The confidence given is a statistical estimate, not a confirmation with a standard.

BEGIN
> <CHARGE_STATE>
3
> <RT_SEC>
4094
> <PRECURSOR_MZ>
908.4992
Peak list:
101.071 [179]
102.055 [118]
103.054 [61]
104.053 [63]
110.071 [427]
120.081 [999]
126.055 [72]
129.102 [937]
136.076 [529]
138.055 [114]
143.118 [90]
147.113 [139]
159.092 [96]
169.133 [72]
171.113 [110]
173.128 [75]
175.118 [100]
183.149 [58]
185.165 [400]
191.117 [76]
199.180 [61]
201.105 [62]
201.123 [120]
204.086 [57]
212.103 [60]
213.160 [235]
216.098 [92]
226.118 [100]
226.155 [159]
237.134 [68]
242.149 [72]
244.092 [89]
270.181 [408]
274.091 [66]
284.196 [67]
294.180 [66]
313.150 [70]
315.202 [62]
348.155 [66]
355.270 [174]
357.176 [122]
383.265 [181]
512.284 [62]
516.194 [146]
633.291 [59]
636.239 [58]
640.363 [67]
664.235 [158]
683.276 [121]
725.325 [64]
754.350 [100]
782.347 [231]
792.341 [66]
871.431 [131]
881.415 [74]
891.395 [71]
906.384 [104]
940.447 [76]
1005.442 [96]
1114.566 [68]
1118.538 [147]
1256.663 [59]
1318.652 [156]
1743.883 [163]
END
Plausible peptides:
1) IVGLIQDLKPNTITVLVNYLC[Cysteinyl]FK	90%
Elemental formula: C125H207N29O34S2 | Theoretical neutral mass: 2722.4802 Da | Mass error: -1.6 ppm | Bonds covered: 13 of 22 | Observed mass: 2722.476 Da
Assigned peaks:
147.113	y1
294.180	y2
516.194	y3
792.341	y5
906.384	y6
1005.442	y7
1118.538	y8
1318.652	y10
1743.883	y14
1114.566	y18(2+)
213.160	b2
270.181	b3
383.265	b4
129.102	y1-H2O
185.165	a2
355.270	a4
143.118	internal GL-CO
171.113	internal GL
173.128	internal TV-CO
201.123	internal TV
212.103	internal PN
216.098	internal NT
226.155	internal KP
242.149	internal IQ
244.092	internal QD
284.196	internal GLI
313.150	internal PNT
357.176	internal IQD
101.071	immonium Q
120.081	immonium F
136.076	immonium Y

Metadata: The digest was prepared with trypsin. Analysis was carried out on Q Exactive HF-X.